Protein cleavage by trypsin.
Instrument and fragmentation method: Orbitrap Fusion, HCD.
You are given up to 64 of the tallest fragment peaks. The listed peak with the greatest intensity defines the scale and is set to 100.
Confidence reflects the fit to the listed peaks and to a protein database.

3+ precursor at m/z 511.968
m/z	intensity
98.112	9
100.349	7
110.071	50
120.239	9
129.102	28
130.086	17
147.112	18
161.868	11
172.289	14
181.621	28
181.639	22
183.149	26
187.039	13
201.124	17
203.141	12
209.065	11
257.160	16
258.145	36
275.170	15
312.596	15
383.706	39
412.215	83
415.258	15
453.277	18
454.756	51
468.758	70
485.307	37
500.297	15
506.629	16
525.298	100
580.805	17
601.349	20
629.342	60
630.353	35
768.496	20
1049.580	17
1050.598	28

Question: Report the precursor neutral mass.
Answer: A neutral mass of 1532.882 Da follows from (m/z − 1.00728) × 3.

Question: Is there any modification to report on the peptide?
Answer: No, none to report.

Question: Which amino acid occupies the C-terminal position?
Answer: K, lysine.

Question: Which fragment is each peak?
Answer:
147.112 y1
275.170 y2
485.307 y4
768.496 y7
453.277 y8(2+)
500.297 b4
629.342 b5
383.706 b6(2+)
412.215 b7(2+)
468.758 b8(2+)
1049.580 b9
525.298 b9(2+)
129.102 y1-18
130.086 y1-17
257.160 y2-18
258.145 y2-17
601.349 a5
110.071 imm(H)

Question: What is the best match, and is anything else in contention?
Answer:
#1 RVPFEHGLLPIQK, 99%

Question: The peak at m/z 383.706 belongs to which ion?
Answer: The m/z 383.706 peak is b6(2+), meaning the first 6 residues (RVPFEH), charge 2+.

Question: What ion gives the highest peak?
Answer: The peak at m/z 525.298 is b9(2+): the first 9 residues (RVPFEHGLL), charge 2+.

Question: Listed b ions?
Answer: b4, b5, b6, b7, b8 and b9.